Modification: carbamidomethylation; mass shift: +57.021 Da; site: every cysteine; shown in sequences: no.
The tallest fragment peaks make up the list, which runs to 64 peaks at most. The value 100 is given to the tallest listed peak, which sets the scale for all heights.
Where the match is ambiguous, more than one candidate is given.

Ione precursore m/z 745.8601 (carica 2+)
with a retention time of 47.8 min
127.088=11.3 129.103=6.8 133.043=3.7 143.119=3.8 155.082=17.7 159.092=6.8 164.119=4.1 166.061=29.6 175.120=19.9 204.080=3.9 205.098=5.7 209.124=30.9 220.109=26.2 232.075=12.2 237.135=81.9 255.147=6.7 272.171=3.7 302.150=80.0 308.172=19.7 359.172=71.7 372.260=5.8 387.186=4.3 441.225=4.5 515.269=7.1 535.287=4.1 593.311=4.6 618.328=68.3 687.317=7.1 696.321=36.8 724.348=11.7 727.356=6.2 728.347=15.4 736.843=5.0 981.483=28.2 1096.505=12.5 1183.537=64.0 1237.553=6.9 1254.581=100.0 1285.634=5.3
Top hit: VHASDGSLMAEFAR, probability 99%
PTMs: none
Bond coverage: 8 of 13
Taxon: Brucella abortus
Neutral mass: 1489.706 Da
Residues the ladder does not order: G6-L8, A10-A13
Fragment ions: 175.120 = y1, 237.135 = b2, 308.172 = b3, 593.311 = y5, 687.317 = y13-H2O++, 696.321 = y13++, 724.348 = y6, 736.843 = parent-H2O++, 981.483 = y9, 1096.505 = y10, 1183.537 = y11, 1237.553 = y12-NH3, 1254.581 = y12

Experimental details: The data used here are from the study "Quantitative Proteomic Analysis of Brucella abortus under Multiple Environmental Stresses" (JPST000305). The sample analysed here came from Brucella abortus. The sample was digested using trypsin. Spectrometer: Q Exactive.